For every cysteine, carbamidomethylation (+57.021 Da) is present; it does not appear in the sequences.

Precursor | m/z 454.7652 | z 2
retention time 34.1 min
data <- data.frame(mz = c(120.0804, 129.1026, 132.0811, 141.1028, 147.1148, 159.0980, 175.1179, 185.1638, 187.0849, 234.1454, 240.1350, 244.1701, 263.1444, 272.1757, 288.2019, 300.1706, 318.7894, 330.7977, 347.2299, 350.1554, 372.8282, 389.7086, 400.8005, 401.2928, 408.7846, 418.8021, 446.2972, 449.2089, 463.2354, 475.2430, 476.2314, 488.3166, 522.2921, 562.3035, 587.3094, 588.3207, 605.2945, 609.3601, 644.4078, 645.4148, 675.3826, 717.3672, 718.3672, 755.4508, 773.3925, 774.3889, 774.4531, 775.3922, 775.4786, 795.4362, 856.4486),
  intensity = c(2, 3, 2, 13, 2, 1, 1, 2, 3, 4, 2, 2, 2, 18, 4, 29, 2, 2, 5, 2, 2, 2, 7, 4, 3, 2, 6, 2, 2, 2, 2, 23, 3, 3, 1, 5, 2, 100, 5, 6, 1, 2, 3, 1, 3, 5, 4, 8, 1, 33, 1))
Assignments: 147.1148 is y1, 234.1454 is y2, 347.2299 is y3, 446.2972 is y4, 609.3601 is y5, 795.4362 is y6, 300.1706 is b2, 463.2354 is b3, 562.3035 is b4, 675.3826 is b5, 129.1026 is y1-H2O, 389.7086 is y6-NH3(2+), 272.1757 is a2
Putative IDs:
1) LWYVLSK (prob. 0.99)
Chemical formula: C46H69N9O10
Precursor mass error: -1.0 ppm
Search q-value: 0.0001
Neutral mass: 907.516 Da
Order not fixed by the main ion series: none

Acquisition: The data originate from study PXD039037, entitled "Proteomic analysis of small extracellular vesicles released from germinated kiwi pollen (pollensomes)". The sample analysed here came from Actinidia chinensis. Experimental condition: material: extracellular vesicles from pollen; treatment: germinated pollen; medium: germination medium (10% sucrose, boric acid, calcium nitrate). Peptides were generated by digestion with trypsin. Tandem mass spectra were obtained on TripleTOF 6600.